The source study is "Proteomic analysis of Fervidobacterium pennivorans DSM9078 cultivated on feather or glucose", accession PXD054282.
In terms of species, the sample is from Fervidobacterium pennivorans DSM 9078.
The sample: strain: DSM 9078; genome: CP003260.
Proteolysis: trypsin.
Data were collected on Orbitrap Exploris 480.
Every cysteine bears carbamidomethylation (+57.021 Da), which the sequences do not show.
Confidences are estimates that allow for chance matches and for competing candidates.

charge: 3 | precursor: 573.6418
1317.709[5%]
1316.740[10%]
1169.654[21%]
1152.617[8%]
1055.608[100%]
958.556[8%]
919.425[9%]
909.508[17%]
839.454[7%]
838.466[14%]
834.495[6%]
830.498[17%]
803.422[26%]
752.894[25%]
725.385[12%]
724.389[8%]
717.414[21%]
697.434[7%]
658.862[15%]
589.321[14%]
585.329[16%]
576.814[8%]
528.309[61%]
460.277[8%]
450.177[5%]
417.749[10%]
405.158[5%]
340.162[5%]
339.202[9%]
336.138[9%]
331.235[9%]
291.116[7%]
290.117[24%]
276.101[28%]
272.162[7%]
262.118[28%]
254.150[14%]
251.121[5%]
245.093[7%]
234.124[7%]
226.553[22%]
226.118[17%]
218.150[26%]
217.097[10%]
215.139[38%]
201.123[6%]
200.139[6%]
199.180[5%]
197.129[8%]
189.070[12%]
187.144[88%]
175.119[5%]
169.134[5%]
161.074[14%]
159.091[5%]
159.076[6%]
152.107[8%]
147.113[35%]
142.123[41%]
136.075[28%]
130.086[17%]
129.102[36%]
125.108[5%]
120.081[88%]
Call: ITGMFNPQLKEELAK - 99%
Chemical formula: C77H127N19O23S; Matched intensity: 76%; Bond coverage: 14 of 14; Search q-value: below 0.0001; Protein's organism: Fervidobacterium pennivorans; Measured neutral mass: 1717.904 Da
Annotation: 120.081 is imm(F), 129.102 is y1-H2O, 130.086 is y1-NH3, 147.113 is y1, 159.076 is internal TG, 161.074 is internal GM-CO, 187.144 is a2, 189.070 is internal GM, 197.129 is b2-H2O, 200.139 is y2-H2O, 201.123 is y2-NH3, 215.139 is b2, 218.150 is y2, 226.118 is internal PQ, 234.124 is internal FN-CO, 254.150 is b3-H2O, 262.118 is internal FN, 272.162 is b3, 290.117 is internal TGM, 331.235 is y3, 336.138 is internal GMF, 339.202 is internal PQL, 340.162 is internal NPQ, 460.277 is y4, 528.309 is y9^2, 576.814 is y10-NH3^2, 585.329 is y10^2, 589.321 is y5, 658.862 is y11^2, 717.414 is y6, 724.389 is y12^2, 725.385 is internal PQLKEE, 752.894 is y13^2, 803.422 is y14^2, 830.498 is y7, 958.556 is y8, 1055.608 is y9, 1152.617 is y10-NH3, 1169.654 is y10